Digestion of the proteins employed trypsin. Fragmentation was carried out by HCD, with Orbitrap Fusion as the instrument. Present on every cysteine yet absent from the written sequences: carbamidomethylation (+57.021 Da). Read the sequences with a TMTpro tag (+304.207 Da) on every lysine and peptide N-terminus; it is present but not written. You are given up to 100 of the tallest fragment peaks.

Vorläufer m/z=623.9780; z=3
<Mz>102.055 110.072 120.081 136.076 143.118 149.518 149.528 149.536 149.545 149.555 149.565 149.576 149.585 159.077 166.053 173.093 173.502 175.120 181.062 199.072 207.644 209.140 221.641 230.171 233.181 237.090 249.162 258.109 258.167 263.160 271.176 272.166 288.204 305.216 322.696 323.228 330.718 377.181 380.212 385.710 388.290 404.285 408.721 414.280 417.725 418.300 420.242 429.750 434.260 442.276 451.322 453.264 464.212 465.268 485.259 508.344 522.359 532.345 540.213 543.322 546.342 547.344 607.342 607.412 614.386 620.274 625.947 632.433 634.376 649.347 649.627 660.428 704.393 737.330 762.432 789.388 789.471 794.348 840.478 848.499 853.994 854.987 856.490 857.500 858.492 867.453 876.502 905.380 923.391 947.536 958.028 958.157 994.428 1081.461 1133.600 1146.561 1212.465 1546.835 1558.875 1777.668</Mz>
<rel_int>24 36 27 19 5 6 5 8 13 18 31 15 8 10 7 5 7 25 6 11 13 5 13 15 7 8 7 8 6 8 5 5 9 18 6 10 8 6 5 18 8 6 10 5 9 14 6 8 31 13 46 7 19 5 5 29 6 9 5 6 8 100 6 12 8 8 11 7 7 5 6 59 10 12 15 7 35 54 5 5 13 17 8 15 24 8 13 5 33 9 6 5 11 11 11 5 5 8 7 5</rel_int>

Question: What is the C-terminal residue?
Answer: R = arginine.

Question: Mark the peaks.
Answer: 102.055 -> imm E; 175.120 -> y1; 258.109 -> internal AEG; 305.216 -> intact tag; 377.181 -> y3; 434.260 -> b1; 464.212 -> y4; 547.344 -> b2; 632.433 -> a3; 660.428 -> b3; 737.330 -> y6; 789.471 -> b4; 794.348 -> y7; 858.492 -> b5-H2O; 876.502 -> b5; 905.380 -> y8-H2O; 923.391 -> y8; 947.536 -> b6; 994.428 -> y9; 1081.461 -> y10; 1133.600 -> b8

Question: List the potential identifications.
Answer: ELIESAEGICSSDR
Est. probability: 99%
Other contenders: -

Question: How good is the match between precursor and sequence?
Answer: Expected m/z 623.9776; deviation +0.6 ppm.